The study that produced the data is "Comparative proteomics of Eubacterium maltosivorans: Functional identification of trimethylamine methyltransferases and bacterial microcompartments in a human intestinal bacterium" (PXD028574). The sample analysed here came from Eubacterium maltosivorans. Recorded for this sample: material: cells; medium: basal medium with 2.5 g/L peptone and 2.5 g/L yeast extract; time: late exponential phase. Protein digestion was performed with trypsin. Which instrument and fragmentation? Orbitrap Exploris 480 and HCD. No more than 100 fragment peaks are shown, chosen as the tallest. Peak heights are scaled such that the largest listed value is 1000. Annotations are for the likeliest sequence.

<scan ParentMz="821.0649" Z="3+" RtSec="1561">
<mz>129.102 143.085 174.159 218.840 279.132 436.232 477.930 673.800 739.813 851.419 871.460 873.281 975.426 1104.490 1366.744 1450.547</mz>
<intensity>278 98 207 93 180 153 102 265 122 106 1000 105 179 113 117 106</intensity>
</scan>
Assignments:
871.460  y9
436.232  y9²⁺
975.426  b9
673.800  b12²⁺
Call: SGSSHEYNIQKDMLPLVGDGASR
Reliability: 0.60